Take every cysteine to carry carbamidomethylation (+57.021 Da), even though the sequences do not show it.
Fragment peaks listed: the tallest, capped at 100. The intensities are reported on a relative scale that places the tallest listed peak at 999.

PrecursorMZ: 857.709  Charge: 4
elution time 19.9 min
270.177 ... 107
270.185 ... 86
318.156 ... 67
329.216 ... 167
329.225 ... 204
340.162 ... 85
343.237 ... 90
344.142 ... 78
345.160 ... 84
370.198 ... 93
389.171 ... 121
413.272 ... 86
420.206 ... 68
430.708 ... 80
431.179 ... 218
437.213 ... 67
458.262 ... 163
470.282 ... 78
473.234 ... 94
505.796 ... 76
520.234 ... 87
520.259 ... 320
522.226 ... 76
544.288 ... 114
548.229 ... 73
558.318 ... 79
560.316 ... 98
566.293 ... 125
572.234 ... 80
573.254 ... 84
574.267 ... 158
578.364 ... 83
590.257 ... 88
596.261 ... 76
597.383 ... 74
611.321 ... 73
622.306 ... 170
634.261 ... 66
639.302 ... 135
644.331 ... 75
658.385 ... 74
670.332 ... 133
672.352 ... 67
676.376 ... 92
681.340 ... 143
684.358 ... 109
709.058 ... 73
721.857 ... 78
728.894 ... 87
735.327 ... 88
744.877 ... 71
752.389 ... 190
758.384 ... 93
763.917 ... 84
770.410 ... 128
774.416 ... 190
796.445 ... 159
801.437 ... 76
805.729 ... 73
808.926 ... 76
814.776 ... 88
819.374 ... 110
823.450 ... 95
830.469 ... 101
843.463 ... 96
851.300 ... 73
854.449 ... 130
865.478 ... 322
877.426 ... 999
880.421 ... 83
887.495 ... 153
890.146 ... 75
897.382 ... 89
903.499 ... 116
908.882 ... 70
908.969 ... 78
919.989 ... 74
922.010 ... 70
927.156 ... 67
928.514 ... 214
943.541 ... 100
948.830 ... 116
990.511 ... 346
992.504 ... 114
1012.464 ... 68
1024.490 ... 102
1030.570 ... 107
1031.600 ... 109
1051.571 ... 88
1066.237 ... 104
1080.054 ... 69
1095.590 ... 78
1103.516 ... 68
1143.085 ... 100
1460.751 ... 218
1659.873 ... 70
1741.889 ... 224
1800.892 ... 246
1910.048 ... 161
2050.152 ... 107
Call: SKIETELTKISDDILSVLDSHLIPSATTGESK - good
Modifications: none; Elemental formula: C148H251N37O55; Monoisotopic mass: 3426.7981 Da; Cleavages seen: 13 of 31; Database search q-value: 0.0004; Precursor neutral mass: 3426.807 Da
Ion assignments:
mz,ion
420.21,y4
622.31,y6
877.43,y9
990.51,y10
721.86,y14^2+
1741.89,y17
1143.09,y22^2+
329.22,b3
458.26,b4
801.44,b7
1030.57,b9
1460.75,b13
887.50,b16^2+
430.71,y9-NH3^2+
670.33,b6-H2O
928.51,b17-NH3^2+
343.24,int LTK
431.18,int ISDD

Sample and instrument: Sample from Saccharomyces cerevisiae. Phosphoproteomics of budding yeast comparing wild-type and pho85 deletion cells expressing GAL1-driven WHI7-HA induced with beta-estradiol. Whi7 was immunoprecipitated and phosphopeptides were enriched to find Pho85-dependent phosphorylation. Recorded for this sample: genotype: wild type. Proteolysis: trypsin.